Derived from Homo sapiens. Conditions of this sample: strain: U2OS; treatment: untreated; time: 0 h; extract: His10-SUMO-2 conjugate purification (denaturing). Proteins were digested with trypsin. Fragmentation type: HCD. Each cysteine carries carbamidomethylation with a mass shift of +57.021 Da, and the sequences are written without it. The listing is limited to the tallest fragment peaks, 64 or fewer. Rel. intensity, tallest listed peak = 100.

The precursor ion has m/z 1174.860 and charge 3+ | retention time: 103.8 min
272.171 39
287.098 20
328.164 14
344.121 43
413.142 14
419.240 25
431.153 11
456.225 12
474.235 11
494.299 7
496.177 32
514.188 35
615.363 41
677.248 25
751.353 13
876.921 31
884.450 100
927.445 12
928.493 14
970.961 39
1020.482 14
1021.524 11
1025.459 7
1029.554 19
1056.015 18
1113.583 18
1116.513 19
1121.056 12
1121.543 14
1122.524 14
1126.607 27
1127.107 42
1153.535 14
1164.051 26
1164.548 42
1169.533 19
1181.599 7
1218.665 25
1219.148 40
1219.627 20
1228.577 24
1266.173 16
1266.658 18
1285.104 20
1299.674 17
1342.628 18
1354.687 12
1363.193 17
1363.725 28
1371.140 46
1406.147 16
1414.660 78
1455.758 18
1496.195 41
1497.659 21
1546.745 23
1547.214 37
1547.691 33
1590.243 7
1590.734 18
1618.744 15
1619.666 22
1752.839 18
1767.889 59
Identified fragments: 494.30 y4; 1752.84 y14; 876.92 y14++; 927.45 y15++ +T; 970.96 y16++ +S; 1056.02 y18++ +AV; 1164.05 y20++ +SE; 1228.58 y21++ +E; 1285.10 y22++ +L; 1342.63 y23++ +D; 1371.14 y24++ +G; 1414.66 y25++ +S; 1496.20 y26++ +Y; 1590.24 y28++ +ST; 1618.74 y29++ +G; 287.10 b2 +(carb)-DQ; 344.12 b3 +G; 431.15 b4 +S; 751.35 y12-NH3++; 1406.15 y25-NH3++; 413.14 b4-H2O; 514.19 b5-H2O; 677.25 b6-H2O; 1164.55 y20++ 13C; 1590.73 y28++ 13C
Peptide candidates:
1. (carb)-DQGSTYSGDLESEAVSTPHSWEEELNHYALK - 99%
Chemical formula: C151H220N40O58; Share of listed intensity explained: 41%; Bond coverage: 15 of 30; Organism: Homo sapiens